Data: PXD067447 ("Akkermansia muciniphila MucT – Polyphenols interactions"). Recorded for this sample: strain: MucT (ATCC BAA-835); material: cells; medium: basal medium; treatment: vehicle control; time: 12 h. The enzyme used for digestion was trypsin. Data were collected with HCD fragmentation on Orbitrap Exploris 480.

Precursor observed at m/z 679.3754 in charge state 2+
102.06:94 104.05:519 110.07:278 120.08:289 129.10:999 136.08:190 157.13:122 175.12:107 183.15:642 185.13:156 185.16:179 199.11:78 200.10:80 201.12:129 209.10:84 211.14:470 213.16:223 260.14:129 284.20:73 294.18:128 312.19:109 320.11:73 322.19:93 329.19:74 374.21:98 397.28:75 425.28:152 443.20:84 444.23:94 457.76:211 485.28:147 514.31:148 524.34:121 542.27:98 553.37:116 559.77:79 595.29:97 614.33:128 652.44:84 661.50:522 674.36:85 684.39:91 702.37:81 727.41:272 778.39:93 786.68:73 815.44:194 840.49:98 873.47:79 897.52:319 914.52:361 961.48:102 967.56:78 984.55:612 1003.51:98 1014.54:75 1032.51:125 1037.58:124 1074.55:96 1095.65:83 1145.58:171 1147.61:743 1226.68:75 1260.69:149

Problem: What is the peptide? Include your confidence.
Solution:
  PLYSGIIEGVGPR (confidence 99%)

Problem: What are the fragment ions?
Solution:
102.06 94 immonium E
104.05 519 unknown
110.07 278 unknown
120.08 289 unknown
129.10 999 unknown
136.08 190 immonium Y
157.13 122 unknown
175.12 107 y1
183.15 642 a2
185.13 156 unknown
185.16 179 unknown
199.11 78 unknown
200.10 80 unknown
201.12 129 unknown
209.10 84 unknown
211.14 470 b2
213.16 223 unknown
260.14 129 unknown
284.20 73 GII internal
294.18 128 unknown
312.19 109 unknown
320.11 73 unknown
322.19 93 unknown
329.19 74 y3
374.21 98 b3
397.28 75 unknown
425.28 152 unknown
443.20 84 unknown
444.23 94 unknown
457.76 211 unknown
485.28 147 y5
514.31 148 unknown
524.34 121 unknown
542.27 98 unknown
553.37 116 unknown
559.77 79 unknown
595.29 97 unknown
614.33 128 y6
652.44 84 unknown
661.50 522 unknown
674.36 85 unknown
684.39 91 unknown
702.37 81 unknown
727.41 272 y7
778.39 93 unknown
786.68 73 unknown
815.44 194 unknown
840.49 98 y8
873.47 79 b8
897.52 319 y9
914.52 361 unknown
961.48 102 unknown
967.56 78 unknown
984.55 612 y10
1003.51 98 unknown
1014.54 75 unknown
1032.51 125 unknown
1037.58 124 unknown
1074.55 96 unknown
1095.65 83 unknown
1145.58 171 unknown
1147.61 743 y11
1226.68 75 unknown
1260.69 149 y12

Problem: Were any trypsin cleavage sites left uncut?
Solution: The peptide contains none.

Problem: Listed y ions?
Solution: y1, y3, y5, y6, y7, y8, y9, y10, y11 and y12.